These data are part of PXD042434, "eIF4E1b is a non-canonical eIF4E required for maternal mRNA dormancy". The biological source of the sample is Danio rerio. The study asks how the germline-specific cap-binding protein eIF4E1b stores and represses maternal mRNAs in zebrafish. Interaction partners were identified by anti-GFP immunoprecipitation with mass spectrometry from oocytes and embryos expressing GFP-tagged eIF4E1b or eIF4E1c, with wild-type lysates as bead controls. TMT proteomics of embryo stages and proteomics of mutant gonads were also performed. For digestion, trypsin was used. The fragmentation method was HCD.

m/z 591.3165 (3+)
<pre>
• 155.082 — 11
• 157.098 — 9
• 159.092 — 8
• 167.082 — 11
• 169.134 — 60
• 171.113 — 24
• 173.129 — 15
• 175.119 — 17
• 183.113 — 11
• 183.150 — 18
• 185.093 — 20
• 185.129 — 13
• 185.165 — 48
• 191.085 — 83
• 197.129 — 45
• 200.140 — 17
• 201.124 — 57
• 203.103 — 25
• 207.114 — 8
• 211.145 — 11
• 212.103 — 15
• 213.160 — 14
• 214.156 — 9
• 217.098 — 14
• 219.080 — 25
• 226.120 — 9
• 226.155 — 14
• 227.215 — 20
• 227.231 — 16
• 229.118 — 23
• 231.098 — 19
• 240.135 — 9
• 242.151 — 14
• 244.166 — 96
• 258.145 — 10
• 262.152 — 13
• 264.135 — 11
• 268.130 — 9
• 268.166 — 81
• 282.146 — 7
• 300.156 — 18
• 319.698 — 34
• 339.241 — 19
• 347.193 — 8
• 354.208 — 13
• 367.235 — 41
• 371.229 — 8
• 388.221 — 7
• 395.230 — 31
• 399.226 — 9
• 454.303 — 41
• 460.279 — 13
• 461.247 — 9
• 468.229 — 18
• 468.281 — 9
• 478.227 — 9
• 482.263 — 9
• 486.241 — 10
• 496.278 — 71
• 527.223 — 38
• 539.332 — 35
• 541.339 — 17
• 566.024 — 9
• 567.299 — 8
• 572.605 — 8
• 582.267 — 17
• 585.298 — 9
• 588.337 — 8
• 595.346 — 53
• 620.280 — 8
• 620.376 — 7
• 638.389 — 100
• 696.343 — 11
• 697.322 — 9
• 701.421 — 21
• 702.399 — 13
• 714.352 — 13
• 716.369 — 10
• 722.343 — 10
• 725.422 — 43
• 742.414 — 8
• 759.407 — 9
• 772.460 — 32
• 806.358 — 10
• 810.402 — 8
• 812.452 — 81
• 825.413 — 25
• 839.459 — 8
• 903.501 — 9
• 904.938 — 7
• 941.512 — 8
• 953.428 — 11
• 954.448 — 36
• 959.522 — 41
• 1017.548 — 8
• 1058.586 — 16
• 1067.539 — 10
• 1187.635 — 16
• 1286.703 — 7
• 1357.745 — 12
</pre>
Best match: SMPVAVEVFSSPSPLPK
Match confidence: firm
Elemental formula: C81H130N18O24S | Explained intensity: 50% | Protein: Caprin-2 (caprin2, Q5RJ80) | Protein's organism: Danio rerio | Precursor neutral mass: 1770.928 Da | Stretches of unproven order: S1-M2, P3-V4, P14-L15, P16-K17
Peak assignments: 191.085 a_2, 219.080 b_2, 226.155 y_2-H2O, 244.166 y_2, 264.135 internal PSP-H2O, 268.166 internal PVA, 282.146 internal PSP, 300.156 internal AVE, 319.698 y_6 2+, 339.241 y_3-H2O, 354.208 y_7-H2O 2+, 367.235 internal PVAV, 395.230 internal PSPL, 399.226 internal VAVE, 454.303 y_4, 468.229 b_5-H2O, 486.241 b_5, 496.278 internal PVAVE, 541.339 y_5, 567.299 b_6-H2O, 595.346 internal PVAVEV, 620.376 y_6-H2O, 638.389 y_6, 696.343 b_7-H2O, 714.352 b_7, 725.422 y_7, 812.452 y_8, 941.512 y_9-H2O, 959.522 y_9, 1058.586 y_10, 1187.635 y_11, 1286.703 y_12, 1357.745 y_13